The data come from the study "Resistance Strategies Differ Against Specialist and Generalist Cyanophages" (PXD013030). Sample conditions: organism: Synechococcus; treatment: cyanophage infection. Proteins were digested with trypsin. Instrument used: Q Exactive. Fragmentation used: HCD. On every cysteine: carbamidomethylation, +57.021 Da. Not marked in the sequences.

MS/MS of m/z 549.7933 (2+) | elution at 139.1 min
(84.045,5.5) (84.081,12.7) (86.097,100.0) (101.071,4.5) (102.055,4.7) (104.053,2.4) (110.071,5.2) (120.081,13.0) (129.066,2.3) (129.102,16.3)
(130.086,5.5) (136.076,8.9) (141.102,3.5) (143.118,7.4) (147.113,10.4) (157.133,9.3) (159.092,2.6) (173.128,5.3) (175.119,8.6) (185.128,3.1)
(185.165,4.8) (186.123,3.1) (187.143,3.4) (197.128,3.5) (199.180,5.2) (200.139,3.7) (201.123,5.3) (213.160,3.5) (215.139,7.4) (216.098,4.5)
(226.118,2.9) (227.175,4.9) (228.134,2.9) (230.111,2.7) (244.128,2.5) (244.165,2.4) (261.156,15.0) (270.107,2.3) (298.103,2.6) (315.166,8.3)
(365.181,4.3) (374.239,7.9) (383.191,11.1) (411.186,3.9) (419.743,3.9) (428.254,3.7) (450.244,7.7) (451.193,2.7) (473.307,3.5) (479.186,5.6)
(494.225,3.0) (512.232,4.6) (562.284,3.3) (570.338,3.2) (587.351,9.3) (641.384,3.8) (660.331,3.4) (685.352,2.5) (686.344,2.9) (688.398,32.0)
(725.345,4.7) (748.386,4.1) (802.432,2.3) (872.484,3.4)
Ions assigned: y1 +K (147.113), y2 +N (261.156), y3 +I (374.239), y4 +V (473.307), y5 +N (587.351), y6 +T (688.398), b3 +[Gln->pyro-Glu]-QDA (298.103), b4 +I (411.186), b5 +T (512.232), b7 +NV (725.345), y1-H2O (129.102), y1-NH3 (130.086), y2-NH3 (244.128), y8-NH3++ (428.254), b5-H2O (494.225), a1 (84.045), a3 (270.107), a4 (383.191), int. AI-CO (157.133), int. AI (185.128), int. VI-CO (185.165), int. IT-CO (187.143), int. IT-H2O (197.128), int. IN-CO (200.139), int. VI (213.160), int. IT (215.139), int. TN (216.098), int. IN (228.134), int. TNV (315.166), K-NH3 immonium (84.081), L/I immonium (86.097), Q immonium (101.071)
Candidate: [Gln->pyro-Glu]-QDAITNVINK
Probability correct: 0.99
Mods: cyclisation to pyroglutamate on the N-terminus
Elemental formula: C47H79N13O17
Error: +0.3 ppm
Neutral mass: 1097.572 Da
Order taken from the database: Q1-A3